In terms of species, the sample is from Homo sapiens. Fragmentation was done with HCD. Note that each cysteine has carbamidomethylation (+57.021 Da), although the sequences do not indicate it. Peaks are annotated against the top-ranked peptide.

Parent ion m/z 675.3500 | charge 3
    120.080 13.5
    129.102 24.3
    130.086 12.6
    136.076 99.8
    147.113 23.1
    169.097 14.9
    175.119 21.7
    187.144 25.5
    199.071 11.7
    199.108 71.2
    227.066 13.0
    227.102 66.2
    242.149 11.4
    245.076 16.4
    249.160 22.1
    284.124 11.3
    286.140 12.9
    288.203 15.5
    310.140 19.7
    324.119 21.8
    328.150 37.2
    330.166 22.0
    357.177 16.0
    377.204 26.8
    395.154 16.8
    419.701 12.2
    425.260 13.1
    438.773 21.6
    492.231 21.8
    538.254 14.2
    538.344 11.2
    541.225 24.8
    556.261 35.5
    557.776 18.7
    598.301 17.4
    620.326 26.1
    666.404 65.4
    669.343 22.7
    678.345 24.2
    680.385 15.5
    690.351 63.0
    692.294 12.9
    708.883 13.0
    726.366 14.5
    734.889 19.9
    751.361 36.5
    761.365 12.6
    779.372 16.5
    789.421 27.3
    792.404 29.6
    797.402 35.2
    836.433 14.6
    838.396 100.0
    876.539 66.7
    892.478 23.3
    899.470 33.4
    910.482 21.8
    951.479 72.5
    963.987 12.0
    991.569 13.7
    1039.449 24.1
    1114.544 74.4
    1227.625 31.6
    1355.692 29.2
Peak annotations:
mz,ion
147.113,y1 +K
377.204,y3 +TE
492.231,y4 +D
620.326,y5 +K
751.361,y6 +M
838.396,y7 +S
419.701,y7++
951.479,y8 +L
1114.544,y9 +Y
557.776,y9++
1227.625,y10 +L
1355.692,y12 +GA
678.345,y12++
734.889,y13++ +L
792.404,y14++ +D
899.470,y16++ +TI
963.987,y17++ +E
227.102,b2 +PE
328.150,b3 +T
556.261,b5 +ID
669.343,b6 +L
726.366,b7 +G
797.402,b8 +A
910.482,b9 +L
129.102,y1-H2O
130.086,y1-NH3
310.140,b3-H2O
538.254,b5-H2O
892.478,b9-H2O
199.108,a2
242.149,internal LGA
286.140,internal DLG
330.166,internal TID
357.177,internal DLGA
136.076,Imm-Y
Potential peptides:
- PETIDLGALYLSMKDTEK (prob. 90%)
PTMs: none | Protein: Pleckstrin (PLEK, P08567) | Location: 121-138 | Organism: Homo sapiens | Measured neutral mass: 2023.028 Da | Stretches of unproven order: T16-E17